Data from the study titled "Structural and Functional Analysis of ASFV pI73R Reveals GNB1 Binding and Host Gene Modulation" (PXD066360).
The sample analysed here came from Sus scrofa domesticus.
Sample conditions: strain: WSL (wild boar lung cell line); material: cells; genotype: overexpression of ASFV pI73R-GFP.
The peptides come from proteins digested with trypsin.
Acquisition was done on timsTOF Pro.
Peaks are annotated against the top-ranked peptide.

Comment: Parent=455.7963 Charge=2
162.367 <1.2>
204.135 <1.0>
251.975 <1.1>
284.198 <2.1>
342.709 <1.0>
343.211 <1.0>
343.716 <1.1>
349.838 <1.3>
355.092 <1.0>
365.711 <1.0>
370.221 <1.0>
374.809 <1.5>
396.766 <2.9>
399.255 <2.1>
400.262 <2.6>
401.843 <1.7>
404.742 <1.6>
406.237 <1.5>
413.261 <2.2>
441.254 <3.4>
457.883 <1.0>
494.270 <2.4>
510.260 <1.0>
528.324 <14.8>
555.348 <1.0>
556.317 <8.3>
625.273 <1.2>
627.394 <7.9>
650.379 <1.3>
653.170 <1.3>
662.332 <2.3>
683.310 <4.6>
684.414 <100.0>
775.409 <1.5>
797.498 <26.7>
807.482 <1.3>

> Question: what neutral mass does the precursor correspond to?
Multiplying (m/z − 1.00728) by 2 gives a neutral mass of 909.578 Da.

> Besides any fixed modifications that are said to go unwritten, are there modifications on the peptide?
No.

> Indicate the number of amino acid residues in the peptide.
The peptide has 8 residues.

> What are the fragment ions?
400.262 → y3 +RPK
528.324 → y4 +Q
627.394 → y5 +V
684.414 → y6 +G
342.709 → y6++
797.498 → y7 +L
399.255 → y7++
284.198 → b3 +LLG
441.254 → internal GVQR

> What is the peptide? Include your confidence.
#1 LLGVQRPK [near certain, 99%]

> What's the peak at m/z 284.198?
m/z 284.198 is b3: the first 3 residues (LLG), charge 1+.

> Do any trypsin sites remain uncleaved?
None were missed.

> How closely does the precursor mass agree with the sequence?
The calculated value is m/z 455.7953, and the resulting error is +2.3 ppm.

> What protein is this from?
MYB binding protein 1a (MYBBP1A, A0A286ZYY8), residues 1245 to 1252 (not unique: other genes encoding it, 31).